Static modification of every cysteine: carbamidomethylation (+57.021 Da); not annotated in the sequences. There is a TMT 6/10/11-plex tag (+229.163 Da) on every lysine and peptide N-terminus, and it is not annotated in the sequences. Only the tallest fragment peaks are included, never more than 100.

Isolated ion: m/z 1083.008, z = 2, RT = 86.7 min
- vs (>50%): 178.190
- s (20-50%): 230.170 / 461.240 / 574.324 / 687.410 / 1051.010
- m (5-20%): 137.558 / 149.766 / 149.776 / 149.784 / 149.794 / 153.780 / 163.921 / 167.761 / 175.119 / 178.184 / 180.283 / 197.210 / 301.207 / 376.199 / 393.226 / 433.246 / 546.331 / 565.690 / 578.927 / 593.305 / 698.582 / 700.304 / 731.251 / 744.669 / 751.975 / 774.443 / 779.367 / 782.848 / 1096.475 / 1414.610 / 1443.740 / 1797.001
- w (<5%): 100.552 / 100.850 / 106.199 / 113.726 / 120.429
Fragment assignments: 175.12 = y1, 393.23 = y3, 593.31 = y5, 779.37 = y7, 301.21 = b1, 461.24 = b2, 574.32 = b3, 687.41 = b4, 774.44 = b5, 376.20 = y3-NH3, 1414.61 = y13-CH4SO, 433.25 = a2, 546.33 = a3, 1051.01 = parent-CH4SO++, 230.17 = intact tag
Putative peptide: ACLISM(+15.99)GYNMGEAEFAR
Estimated probability: 70%
Also possible: ACLISMGYNM(+15.99)GEAEFAR (25%)
Positional isomers that this scan does not fully resolve.
Measured neutral mass: 2164.001 Da

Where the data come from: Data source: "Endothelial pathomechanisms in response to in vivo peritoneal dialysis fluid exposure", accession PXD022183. Species of origin: Homo sapiens. Proteolysis was carried out with trypsin. Instrument = Q Exactive; fragmentation = HCD.